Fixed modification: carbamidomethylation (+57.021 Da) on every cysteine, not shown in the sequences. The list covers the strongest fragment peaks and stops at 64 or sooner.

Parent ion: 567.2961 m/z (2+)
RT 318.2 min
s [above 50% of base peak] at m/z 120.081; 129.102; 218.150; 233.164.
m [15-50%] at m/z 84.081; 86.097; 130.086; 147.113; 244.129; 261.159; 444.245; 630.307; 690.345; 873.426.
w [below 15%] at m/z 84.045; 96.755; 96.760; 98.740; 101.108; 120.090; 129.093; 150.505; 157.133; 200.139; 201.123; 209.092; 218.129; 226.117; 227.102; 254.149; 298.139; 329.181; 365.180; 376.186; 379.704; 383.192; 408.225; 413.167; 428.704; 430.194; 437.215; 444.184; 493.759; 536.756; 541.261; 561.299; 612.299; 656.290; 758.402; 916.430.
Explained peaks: 147.11 = y1 +K, 218.15 = y2 +A, 444.25 = y4 +PE, 630.31 = y6 +GE, 758.40 = y7 +K, 379.70 = y7++, 873.43 = y8 +D, 437.22 = y8++, 493.76 = y9++ +L, 261.16 = b2 +FL, 376.19 = b3 +D, 561.30 = b5 +KG, 690.35 = b6 +E, 916.43 = b8 +PE, 129.10 = y1-H2O, 130.09 = y1-NH3, 200.14 = y2-H2O, 201.12 = y2-NH3, 329.18 = y3-H2O, 612.30 = y6-H2O, 428.70 = y8-NH3++, 233.16 = a2, 209.09 = internal EP-H2O, 227.10 = internal EP, 244.13 = internal DK, 298.14 = internal PEA, 413.17 = internal GEPE, 430.19 = internal DKGE, 84.05 = Imm-E-H2O, 84.08 = Imm-K-NH3, 86.10 = Imm-L/I, 101.11 = Imm-K, 120.08 = Imm-F
Sequence: FLDKGEPEAK [0.99]
Monoisotopic mass: 1132.5764 Da | Cleavages seen: 8 of 9 | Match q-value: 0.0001 | Protein match: 14-3-3 domain-containing protein (TRIADDRAFT_63361, B3S468) | Location: 70-79 | Neutral mass: 1132.578 Da | Residues whose order the peaks leave open: P7-E8

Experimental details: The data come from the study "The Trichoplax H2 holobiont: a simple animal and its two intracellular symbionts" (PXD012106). Species: Trichoplax sp. H2. Peptides were produced with trypsin as the protease. Precursors were fragmented using HCD; instrument: Q Exactive.